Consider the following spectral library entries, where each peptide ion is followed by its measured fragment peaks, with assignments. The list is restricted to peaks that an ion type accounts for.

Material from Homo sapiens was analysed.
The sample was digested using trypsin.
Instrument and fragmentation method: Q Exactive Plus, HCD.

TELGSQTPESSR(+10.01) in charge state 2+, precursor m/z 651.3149
mz=171.113 abundance=5 id=internal LG
mz=185.128 abundance=5 id=y1
mz=203.103 abundance=59 id=a2
mz=213.088 abundance=3 id=b2-H2O
mz=216.098 abundance=5 id=internal SQ
mz=231.098 abundance=100 id=b2
mz=258.144 abundance=3 id=internal LGS
mz=272.162 abundance=3 id=y2
mz=273.119 abundance=3 id=internal GSQ
mz=317.146 abundance=2 id=internal SQT
mz=326.172 abundance=3 id=b3-H2O
mz=341.178 abundance=3 id=y3-H2O
mz=344.181 abundance=7 id=b3
mz=359.191 abundance=10 id=y3
mz=374.168 abundance=2 id=internal GSQT
mz=386.205 abundance=4 id=internal LGSQ
mz=401.206 abundance=4 id=b4
mz=442.215 abundance=7 id=y8-H2O^2
mz=470.228 abundance=3 id=b5-H2O
mz=470.723 abundance=3 id=y9-H2O^2
mz=488.240 abundance=3 id=b5
mz=527.264 abundance=5 id=y10-H2O^2
mz=536.272 abundance=4 id=y10^2
mz=567.271 abundance=5 id=y5-H2O
mz=585.287 abundance=72 id=y5
mz=642.310 abundance=6 id=parent-H2O^2
mz=668.319 abundance=3 id=y6-H2O
mz=686.336 abundance=40 id=y6
mz=796.383 abundance=3 id=b8-H2O
mz=797.375 abundance=6 id=b8-NH3
mz=814.395 abundance=20 id=b8
mz=883.411 abundance=3 id=y8-H2O
mz=901.423 abundance=28 id=y8
mz=940.439 abundance=10 id=y9-H2O
mz=958.447 abundance=95 id=y9
mz=1053.513 abundance=4 id=y10-H2O
mz=1071.531 abundance=45 id=y10
ID confidence: 99%

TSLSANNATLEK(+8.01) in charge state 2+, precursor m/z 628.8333
mz=131.081 abundance=3 id=internal SA-CO
mz=137.117 abundance=3 id=y1-H2O
mz=155.128 abundance=11 id=y1
mz=159.077 abundance=2 id=internal SA
mz=161.092 abundance=37 id=a2
mz=171.076 abundance=15 id=b2-H2O
mz=173.129 abundance=21 id=internal SL-CO
mz=183.113 abundance=4 id=internal SL-H2O
mz=189.087 abundance=40 id=b2
mz=201.124 abundance=14 id=internal SL
mz=266.159 abundance=7 id=y2-H2O
mz=270.146 abundance=4 id=internal SLS-H2O
mz=284.163 abundance=31 id=b3-H2O
mz=288.156 abundance=2 id=internal SLS
mz=300.131 abundance=4 id=internal ANN
mz=302.171 abundance=5 id=b3
mz=371.194 abundance=5 id=b4-H2O
mz=389.203 abundance=4 id=b4
mz=397.256 abundance=11 id=y3
mz=401.177 abundance=2 id=internal NNAT
mz=498.302 abundance=17 id=y4
mz=534.794 abundance=4 id=y10^2
mz=569.343 abundance=10 id=y5
mz=683.382 abundance=14 id=y6
mz=780.402 abundance=3 id=y7-NH3
mz=797.425 abundance=30 id=y7
mz=851.438 abundance=3 id=y8-NH3
mz=868.462 abundance=39 id=y8
mz=937.480 abundance=9 id=y9-H2O
mz=955.494 abundance=100 id=y9
mz=1050.572 abundance=3 id=y10-H2O
mz=1051.559 abundance=3 id=y10-NH3
mz=1068.579 abundance=23 id=y10
mz=1155.604 abundance=4 id=y11
ID confidence: 99%

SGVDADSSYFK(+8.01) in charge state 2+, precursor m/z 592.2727
mz=136.076 abundance=11 id=immonium Y
mz=137.117 abundance=9 id=y1-H2O
mz=145.061 abundance=22 id=b2
mz=155.128 abundance=8 id=y1
mz=244.130 abundance=15 id=b3
mz=272.125 abundance=6 id=internal GVD
mz=302.196 abundance=27 id=y2
mz=359.156 abundance=9 id=b4
mz=465.256 abundance=11 id=y3
mz=552.292 abundance=9 id=y4
mz=639.327 abundance=26 id=y5
mz=754.350 abundance=30 id=y6
mz=825.388 abundance=39 id=y7
mz=922.405 abundance=8 id=y8-H2O
mz=940.415 abundance=100 id=y8
mz=1039.490 abundance=7 id=y9
mz=1096.511 abundance=4 id=y10
ID confidence: 99%

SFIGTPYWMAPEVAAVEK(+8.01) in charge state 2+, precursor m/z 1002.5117
mz=159.092 abundance=39 id=immonium W
mz=207.113 abundance=78 id=a2
mz=235.108 abundance=89 id=b2
mz=254.150 abundance=21 id=internal IGT-H2O
mz=272.162 abundance=17 id=internal IGT
mz=284.167 abundance=15 id=y2
mz=326.172 abundance=35 id=internal PEV
mz=383.239 abundance=18 id=y3
mz=405.218 abundance=21 id=b4
mz=447.203 abundance=37 id=internal PYW
mz=461.256 abundance=18 id=y9^2
mz=468.247 abundance=27 id=internal PEVAA
mz=488.254 abundance=23 id=b5-H2O
mz=525.313 abundance=25 id=y5
mz=578.246 abundance=24 id=internal PYWM
mz=624.382 abundance=19 id=y6
mz=649.286 abundance=37 id=internal PYWMA
mz=850.480 abundance=100 id=y8
mz=921.517 abundance=45 id=y9
mz=1052.554 abundance=49 id=y10
mz=1498.754 abundance=46 id=y13
ID confidence: 99%